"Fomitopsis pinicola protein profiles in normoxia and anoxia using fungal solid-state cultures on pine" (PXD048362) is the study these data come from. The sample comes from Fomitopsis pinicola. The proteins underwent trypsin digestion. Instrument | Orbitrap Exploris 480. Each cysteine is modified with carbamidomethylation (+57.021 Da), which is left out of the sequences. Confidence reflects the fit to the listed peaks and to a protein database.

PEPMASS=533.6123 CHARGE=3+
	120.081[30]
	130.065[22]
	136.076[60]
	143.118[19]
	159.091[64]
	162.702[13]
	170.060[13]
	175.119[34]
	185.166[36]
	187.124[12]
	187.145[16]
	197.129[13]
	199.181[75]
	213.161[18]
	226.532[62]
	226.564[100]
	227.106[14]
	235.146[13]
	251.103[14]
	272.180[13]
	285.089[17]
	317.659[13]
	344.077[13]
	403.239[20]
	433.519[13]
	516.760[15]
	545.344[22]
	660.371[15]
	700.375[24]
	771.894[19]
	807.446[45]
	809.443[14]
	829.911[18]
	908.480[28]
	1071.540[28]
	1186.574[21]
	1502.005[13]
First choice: LLWDYTFDEKLR, probability 0.99
Modifications: none
Share of listed intensity explained: 43%
Cleavages seen: 7 of 11
Residues the ladder does not order: L1-W3, E9-L11
Peak annotations: 120.081 is Imm-F, 136.076 is Imm-Y, 159.091 is Imm-W, 175.119 is y1, 199.181 is a2, 545.344 is y4, 660.371 is y5, 807.446 is y6, 908.480 is y7, 1071.540 is y8, 1186.574 is y9